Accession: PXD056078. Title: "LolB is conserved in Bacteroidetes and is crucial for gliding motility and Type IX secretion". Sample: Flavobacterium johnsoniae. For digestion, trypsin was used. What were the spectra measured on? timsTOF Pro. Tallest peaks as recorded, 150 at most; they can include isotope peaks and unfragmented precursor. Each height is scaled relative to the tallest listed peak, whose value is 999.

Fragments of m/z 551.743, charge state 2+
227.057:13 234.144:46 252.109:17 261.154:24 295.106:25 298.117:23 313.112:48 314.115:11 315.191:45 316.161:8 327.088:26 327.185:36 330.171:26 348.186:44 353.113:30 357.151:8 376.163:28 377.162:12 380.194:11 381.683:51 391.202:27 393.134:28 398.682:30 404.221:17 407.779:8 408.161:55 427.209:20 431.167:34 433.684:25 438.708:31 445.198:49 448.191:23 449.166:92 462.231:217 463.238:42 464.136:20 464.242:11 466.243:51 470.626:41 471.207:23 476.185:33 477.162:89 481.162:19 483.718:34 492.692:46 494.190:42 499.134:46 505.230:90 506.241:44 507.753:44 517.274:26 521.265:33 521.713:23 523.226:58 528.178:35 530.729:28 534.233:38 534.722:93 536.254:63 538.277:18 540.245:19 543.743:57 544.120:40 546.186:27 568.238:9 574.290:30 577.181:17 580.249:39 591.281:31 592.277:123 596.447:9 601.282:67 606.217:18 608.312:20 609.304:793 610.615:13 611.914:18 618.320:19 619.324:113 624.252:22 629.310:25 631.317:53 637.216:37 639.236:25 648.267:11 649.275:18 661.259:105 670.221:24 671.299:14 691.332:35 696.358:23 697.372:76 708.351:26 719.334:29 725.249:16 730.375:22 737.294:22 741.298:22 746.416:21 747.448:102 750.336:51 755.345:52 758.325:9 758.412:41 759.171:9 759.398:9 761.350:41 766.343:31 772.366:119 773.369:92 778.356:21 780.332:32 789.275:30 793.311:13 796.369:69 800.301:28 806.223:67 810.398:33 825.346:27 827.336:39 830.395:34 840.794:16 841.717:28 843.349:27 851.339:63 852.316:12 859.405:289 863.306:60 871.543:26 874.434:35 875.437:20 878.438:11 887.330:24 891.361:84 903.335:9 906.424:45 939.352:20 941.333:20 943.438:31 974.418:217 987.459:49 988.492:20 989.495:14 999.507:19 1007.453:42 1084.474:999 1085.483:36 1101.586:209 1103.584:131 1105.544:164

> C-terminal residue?
Lysine (K)

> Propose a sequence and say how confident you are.
QDSYFNNSK
Est. probability: 99%

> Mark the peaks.
234.144 = y2; 348.186 = y3; 462.231 = y4; 609.304 = y5; 772.366 = y6; 859.405 = y7; 974.418 = y8; 494.190 = b4; 330.171 = y3-H2O; 445.198 = y4-NH3; 591.281 = y5-H2O; 592.277 = y5-NH3; 755.345 = y6-NH3; 313.112 = b3-H2O; 476.185 = b4-H2O; 477.162 = b4-NH3; 737.294 = b6-H2O; 851.339 = b7-H2O; 852.316 = b7-NH3; 939.352 = b8-NH3; 376.163 = int. FNN; 314.115 = b3-H2O isotope; 463.238 = y4 isotope; 464.242 = y4 2nd isotope; 773.369 = y6 isotope

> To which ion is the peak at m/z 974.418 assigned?
The annotation at m/z 974.418 is y8, which stands for the last 8 residues (DSYFNNSK), charge 1+.

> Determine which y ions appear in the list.
y2, y3, y4, y5, y6, y7 and y8.

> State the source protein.
Polysaccharide deacetylase (BKM63_16045, A0A1J7BNY8), residues 169 to 177.

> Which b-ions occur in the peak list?
b4.